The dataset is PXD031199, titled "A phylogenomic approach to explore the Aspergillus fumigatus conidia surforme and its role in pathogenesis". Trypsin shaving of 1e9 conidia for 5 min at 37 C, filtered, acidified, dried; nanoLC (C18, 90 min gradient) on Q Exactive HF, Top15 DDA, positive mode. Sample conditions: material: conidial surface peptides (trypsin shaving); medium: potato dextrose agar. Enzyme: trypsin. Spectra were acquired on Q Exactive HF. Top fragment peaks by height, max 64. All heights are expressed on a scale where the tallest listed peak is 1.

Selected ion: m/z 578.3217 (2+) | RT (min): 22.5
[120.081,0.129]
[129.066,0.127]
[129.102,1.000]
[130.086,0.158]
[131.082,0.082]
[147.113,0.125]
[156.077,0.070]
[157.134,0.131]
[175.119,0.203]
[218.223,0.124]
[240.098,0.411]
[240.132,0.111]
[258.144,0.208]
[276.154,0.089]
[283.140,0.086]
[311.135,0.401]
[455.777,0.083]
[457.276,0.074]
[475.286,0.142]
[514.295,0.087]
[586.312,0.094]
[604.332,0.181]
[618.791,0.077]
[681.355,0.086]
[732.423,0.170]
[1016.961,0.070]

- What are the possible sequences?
    [-17.0265]-QQAIKEAKEK	very strong

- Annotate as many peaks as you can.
  129.102 y1-18
130.086 y1-17
147.113 y1
240.098 b2
258.144 y2-18
276.154 y2
283.140 a3
311.135 b3
457.276 y4-18
475.286 y4
514.295 y9-17^2
604.332 y5
681.355 b6
732.423 y6

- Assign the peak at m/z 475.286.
  m/z 475.286 is assigned as y4, that is, the last 4 residues (AKEK), charge 1+.

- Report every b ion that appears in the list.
  b2, b3 and b6.

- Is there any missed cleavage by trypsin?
  Missed after K5 and K8; count 2.

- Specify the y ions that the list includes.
  y1, y2, y4, y5 and y6.